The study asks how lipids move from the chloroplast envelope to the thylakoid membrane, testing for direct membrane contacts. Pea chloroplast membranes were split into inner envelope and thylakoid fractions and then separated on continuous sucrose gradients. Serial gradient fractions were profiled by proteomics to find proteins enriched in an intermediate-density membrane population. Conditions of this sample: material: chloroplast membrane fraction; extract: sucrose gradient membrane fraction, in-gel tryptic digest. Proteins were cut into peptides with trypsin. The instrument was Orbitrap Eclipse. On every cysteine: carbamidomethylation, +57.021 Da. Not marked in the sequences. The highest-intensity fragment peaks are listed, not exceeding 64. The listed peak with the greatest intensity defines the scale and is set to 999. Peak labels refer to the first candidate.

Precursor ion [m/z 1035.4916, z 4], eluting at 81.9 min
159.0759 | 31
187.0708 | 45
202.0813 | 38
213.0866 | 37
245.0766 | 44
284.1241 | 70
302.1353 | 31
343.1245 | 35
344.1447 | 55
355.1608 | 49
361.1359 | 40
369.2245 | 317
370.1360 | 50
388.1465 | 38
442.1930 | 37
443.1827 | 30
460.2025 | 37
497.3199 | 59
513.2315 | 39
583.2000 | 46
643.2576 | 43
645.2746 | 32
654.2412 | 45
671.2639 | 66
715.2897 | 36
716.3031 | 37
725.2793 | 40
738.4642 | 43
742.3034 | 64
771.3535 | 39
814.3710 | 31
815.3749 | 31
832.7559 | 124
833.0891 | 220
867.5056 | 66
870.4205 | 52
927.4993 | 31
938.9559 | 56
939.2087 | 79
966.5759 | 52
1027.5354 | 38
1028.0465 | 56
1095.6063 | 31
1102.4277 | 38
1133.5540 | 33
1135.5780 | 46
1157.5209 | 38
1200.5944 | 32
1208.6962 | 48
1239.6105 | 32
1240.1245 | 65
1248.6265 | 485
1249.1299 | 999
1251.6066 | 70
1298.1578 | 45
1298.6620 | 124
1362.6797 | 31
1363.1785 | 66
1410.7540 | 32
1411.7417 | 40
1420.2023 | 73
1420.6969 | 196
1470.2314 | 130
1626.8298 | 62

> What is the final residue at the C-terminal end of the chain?
Arginine (R)

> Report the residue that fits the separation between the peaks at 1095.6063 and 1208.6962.
The gap amounts to 113.0899; the matching residue is leucine or isoleucine (L/I) at residue mass 113.0841.

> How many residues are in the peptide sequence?
It contains 39 residues.

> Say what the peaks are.
369.2245 [y3 +PPR], 497.3199 [y4 +K], 738.4642 [y6 +QL], 867.5056 [y7 +E], 966.5759 [y8 +V], 1095.6063 [y9 +E], 1208.6962 [y10 +L], 1410.7540 [y12 +SD], 1626.8298 [y14 +SE], 927.4993 [y16²⁺ +KV], 1027.5354 [y18²⁺ +AE], 1135.5780 [y20²⁺ +TD], 1248.6265 [y22²⁺ +PE], 832.7559 [y22³⁺], 1298.1578 [y23²⁺ +V], 1362.6797 [y24²⁺ +E], 1420.2023 [y25²⁺ +D], 187.0708 [b2 +AD], 388.1465 [b4 +SN], 671.2639 [b7 +PDA], 742.3034 [b8 +A], 1102.4277 [b12], 1239.6105 [y22-H2O²⁺], 1240.1245 [y22-NH3²⁺], 370.1360 [b4-H2O], 583.2000 [b6-NH3], 654.2412 [b7-NH3], 725.2793 [b8-NH3], 159.0759 [a2], 202.0813 [SN internal], 213.0866 [PD internal], 245.0766 [DE internal], 284.1241 [PDA internal], 302.1353 [SDV internal], 344.1447 [VDE internal], 355.1608 [PDAA internal], 361.1359 [SASD internal], 442.1930 [PDAAS internal], 513.2315 [PDAASA internal], 643.2576 [PETDAE internal], 833.0891 [y22³⁺ 13C], 1249.1299 [y22²⁺ 13C], 1298.6620 [y23²⁺ 13C], 1363.1785 [y24²⁺ 13C], 1420.6969 [y25²⁺ 13C]

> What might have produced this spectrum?
ADSNPDAASASDVVDEVPETDAEKVSESDLEVEQLKPPR 99%

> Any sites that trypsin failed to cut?
Yes: after K24 (1 in all).